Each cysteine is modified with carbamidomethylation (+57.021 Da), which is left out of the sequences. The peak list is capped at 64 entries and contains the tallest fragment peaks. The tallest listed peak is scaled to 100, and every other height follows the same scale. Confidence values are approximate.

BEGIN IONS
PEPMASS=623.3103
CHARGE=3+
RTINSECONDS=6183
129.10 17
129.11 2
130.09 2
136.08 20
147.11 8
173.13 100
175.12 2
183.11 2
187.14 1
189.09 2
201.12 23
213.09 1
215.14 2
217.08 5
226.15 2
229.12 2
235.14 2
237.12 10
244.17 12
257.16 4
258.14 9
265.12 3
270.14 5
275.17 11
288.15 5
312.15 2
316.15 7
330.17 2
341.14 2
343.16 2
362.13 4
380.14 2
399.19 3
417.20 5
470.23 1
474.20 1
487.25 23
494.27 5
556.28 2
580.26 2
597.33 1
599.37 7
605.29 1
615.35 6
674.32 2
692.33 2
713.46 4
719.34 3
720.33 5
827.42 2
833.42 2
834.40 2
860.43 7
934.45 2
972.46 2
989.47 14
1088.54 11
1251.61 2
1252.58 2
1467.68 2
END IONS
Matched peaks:
m/z 147.11: y1
m/z 275.17: y2
m/z 487.25: y4
m/z 615.35: y5
m/z 860.43: y7
m/z 989.47: y8
m/z 1088.54: y9
m/z 1251.61: y10
m/z 1467.68: y12
m/z 834.40: y14^2+
m/z 201.12: b2
m/z 288.15: b3
m/z 129.10: y1-H2O
m/z 130.09: y1-NH3
m/z 257.16: y2-H2O
m/z 258.14: y2-NH3
m/z 470.23: y4-NH3
m/z 597.33: y5-H2O
m/z 183.11: b2-H2O
m/z 270.14: b3-H2O
m/z 173.13: a2
m/z 934.45: p^2+
m/z 189.09: internal-DT-CO
m/z 213.09: internal-PD
m/z 217.08: internal-DT
m/z 226.15: internal-KP
m/z 229.12: internal-LD
m/z 237.12: internal-TY-CO
m/z 265.12: internal-TY
m/z 316.15: internal-SLD
m/z 341.14: internal-PDQ
m/z 343.16: internal-VEN
m/z 362.13: internal-DTY-H2O
m/z 380.14: internal-DTY
m/z 417.20: internal-SLDT
m/z 474.20: internal-VENM
m/z 136.08: immonium Y
Peptide call: SISLDTYVENMKPDQK, very strong, 99%
Mods: none
Molecular formula: C80H130N20O29S
Monoisotopic mass: 1866.9033 Da
Error: +3.1 ppm
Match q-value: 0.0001
Protein match: Endoplasmin, putative (PBANKA_1437300, A0A509B0M9)
Species: Plasmodium berghei
Neutral mass: 1866.909 Da
Stretches of unproven order: S1-I2, D5-T6, N10-M11, P13-D14

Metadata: Protease for the digest: trypsin. Mass spectrometer: Q Exactive Plus.